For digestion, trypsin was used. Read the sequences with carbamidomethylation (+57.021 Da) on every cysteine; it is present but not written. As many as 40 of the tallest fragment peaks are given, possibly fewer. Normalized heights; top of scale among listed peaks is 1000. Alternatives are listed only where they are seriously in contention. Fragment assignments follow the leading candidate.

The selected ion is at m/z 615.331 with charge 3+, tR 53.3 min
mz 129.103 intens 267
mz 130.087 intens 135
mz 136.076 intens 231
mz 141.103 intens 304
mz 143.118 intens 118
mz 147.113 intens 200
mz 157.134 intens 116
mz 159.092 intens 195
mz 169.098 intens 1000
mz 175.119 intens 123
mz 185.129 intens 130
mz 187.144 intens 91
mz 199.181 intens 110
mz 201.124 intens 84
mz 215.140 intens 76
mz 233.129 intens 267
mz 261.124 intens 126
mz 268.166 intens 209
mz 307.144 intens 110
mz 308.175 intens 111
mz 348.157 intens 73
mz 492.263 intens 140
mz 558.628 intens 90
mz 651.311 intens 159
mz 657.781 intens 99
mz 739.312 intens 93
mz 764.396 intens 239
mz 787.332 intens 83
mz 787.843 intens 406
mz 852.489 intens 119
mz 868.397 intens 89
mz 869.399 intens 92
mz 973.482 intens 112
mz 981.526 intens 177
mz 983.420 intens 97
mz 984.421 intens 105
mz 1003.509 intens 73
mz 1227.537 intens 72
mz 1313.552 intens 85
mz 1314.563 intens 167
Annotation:
- y1, 147.113
- y7, 852.489
- y8, 981.526
- y14(3+), 558.628
- b3, 308.175
- b6, 651.311
- b7, 764.396
- y1-H2O, 129.103
- y1-NH3, 130.087
- a2, 143.118
- Imm-Y, 136.076
Peptide candidates:
1. GIHVDELVEEAKTYLK: 0.90
Backbone bonds with an ion: 7 of 15
Order not shown by the fragments: G1-I2, V4-E6, E10-L15